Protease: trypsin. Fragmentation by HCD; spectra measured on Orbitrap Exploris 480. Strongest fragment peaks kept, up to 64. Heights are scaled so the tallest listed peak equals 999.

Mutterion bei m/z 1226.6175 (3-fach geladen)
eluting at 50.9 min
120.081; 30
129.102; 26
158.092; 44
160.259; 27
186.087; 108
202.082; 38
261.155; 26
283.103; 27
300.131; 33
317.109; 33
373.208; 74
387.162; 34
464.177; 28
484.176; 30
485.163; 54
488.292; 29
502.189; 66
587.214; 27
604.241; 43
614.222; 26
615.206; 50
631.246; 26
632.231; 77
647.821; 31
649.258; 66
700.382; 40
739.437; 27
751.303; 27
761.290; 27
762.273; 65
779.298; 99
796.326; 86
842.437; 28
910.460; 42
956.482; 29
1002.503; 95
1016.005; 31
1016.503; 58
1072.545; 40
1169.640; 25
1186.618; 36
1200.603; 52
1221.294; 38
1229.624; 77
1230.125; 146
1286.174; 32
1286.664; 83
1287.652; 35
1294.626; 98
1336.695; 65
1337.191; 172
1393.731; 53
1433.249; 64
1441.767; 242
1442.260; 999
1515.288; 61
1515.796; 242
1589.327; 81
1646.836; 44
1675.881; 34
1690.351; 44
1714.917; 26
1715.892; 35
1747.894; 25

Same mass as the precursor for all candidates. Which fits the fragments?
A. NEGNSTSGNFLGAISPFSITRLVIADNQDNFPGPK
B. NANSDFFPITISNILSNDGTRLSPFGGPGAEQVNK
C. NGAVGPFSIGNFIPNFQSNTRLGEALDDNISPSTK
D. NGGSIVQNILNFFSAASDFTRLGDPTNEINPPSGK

Candidate B: NANSDFFPITISNILSNDGTRLSPFGGPGAEQVNK.

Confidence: 99%
Peak annotations: 1441.767 (y28²⁺), 1337.191 (y26²⁺ M+1), 1230.125 (y24²⁺ M+1), 186.087 (b2), 779.298 (b7-NH3), 796.326 (b7), 1286.664 (y25²⁺ M+1), 632.231 (b6-NH3), 1229.624 (y24²⁺), 502.189 (b5), 649.258 (b6), 1336.695 (y26²⁺), 1433.249 (y28-NH3²⁺), 1515.288 (y29²⁺), 1016.503 (y20²⁺ M+1), 485.163 (b5-NH3), 1200.603 (y12), 158.092 (a2), 1072.545 (y21²⁺), 1287.652 (y13), 387.162 (b4), 300.131 (b3), 317.109 (int. NSD), 1286.174 (y25²⁺), 1016.005 (y20²⁺), 484.176 (b5-H2O), 120.081 (immonium F), 956.482 (y10), 488.292 (y4), 842.437 (y8), 464.177 (int. NSDF), 283.103 (b3-NH3), 129.102 (y1-H2O), 261.155 (y2), 631.246 (b6-H2O), 1714.917 (y17)